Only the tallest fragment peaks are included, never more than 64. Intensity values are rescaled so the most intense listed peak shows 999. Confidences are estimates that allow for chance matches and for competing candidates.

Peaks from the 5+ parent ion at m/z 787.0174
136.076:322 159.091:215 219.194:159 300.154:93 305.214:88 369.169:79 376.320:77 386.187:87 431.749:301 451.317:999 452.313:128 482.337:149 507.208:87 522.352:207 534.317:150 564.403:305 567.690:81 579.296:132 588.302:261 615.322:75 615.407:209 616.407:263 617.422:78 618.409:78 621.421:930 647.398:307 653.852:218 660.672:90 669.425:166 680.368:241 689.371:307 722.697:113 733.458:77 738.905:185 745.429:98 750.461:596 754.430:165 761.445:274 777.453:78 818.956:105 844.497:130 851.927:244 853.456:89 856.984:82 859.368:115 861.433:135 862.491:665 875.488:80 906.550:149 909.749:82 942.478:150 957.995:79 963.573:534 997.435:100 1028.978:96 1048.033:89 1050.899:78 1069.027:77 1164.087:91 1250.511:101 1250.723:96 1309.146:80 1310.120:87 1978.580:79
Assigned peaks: 136.076 -> immonium Y, 159.091 -> immonium W, 300.154 -> internal AVE, 305.214 -> whole tag, 451.317 -> y1, 507.208 -> internal VEDY, 534.317 -> b3, 564.403 -> y2, 621.421 -> y3, 647.398 -> b4, 750.461 -> y4, 754.430 -> y12^2, 761.445 -> b5, 862.491 -> b6, 906.550 -> y6, 963.573 -> y7, 1250.723 -> y10
Assignment: (+304.21)-GATINTPSM(+15.99)LAVEDYIDALQWASSIGGVEGLK(+304.21)
Match confidence: 90%
Modifications: an iTRAQ 8-plex tag on the N-terminus, oxidation on M9 and an iTRAQ 8-plex tag on K32; Formula: C160[13C]14H280N42[15N]2O56S; Precursor mass error: -1.0 ppm; Organism: Phaeodactylum tricornutum; Precursor neutral mass: 3930.051 Da; Order not shown by the fragments: G1-T3, P7-Q20, W21-A22, S23-I25, G27-V28

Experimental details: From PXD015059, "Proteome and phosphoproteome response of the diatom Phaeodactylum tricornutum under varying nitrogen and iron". Species sampled: Phaeodactylum tricornutum. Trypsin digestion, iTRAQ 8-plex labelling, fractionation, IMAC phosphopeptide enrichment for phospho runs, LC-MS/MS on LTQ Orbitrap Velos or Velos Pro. Experimental condition: material: cells. Protease: trypsin. MS instrument: LTQ Orbitrap Velos.